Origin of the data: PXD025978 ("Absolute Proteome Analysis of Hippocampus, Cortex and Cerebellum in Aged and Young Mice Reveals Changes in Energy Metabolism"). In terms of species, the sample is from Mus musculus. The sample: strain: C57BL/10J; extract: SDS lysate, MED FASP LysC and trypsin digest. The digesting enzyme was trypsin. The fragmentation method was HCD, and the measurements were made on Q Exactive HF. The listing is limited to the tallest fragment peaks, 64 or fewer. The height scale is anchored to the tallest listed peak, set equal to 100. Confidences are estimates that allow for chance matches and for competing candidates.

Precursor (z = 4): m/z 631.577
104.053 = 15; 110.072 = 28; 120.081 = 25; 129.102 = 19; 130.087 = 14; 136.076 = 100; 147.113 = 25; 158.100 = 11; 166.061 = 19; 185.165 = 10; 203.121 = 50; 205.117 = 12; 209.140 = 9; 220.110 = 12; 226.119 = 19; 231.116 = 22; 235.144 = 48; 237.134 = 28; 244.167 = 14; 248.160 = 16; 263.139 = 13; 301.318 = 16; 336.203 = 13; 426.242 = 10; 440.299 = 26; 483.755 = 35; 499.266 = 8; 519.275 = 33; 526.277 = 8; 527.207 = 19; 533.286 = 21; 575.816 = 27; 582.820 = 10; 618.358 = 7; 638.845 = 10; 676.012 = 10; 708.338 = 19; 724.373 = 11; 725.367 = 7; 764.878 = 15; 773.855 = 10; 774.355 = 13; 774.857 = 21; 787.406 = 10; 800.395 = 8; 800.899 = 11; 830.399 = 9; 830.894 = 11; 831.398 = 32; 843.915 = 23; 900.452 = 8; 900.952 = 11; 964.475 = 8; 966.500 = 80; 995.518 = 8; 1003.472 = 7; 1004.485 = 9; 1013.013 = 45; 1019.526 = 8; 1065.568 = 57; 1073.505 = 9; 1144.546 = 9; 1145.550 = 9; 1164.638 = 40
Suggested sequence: YVVHPQISALNADRWYQSFTK, probability 99%
Formula: C117H171N31O32; Matched intensity: 40%; Protein: Large ribosomal subunit protein mL65 (Mrps30, Q9D0G0); Precursor neutral mass: 2522.279 Da
Peak identities:
136.076 → immonium Y
235.144 → a2
1013.013 → y17(2+)
110.072 → immonium H
147.113 → y1
120.081 → immonium F
843.915 → y14(2+)
129.102 → y1-H2O
708.338 → y11(2+)
248.160 → y2
764.878 → y12(2+)
130.087 → y1-NH3
336.203 → int(VVH)
263.139 → b2
900.952 → y15(2+) 13C
724.373 → b6
800.899 → y13(2+) 13C
638.845 → b12-NH3(2+)
787.406 → y20(3+)
1004.485 → y17-NH3(2+)
800.395 → y13(2+)
964.475 → y16(2+)
900.452 → y15(2+)
499.266 → b4
995.518 → b9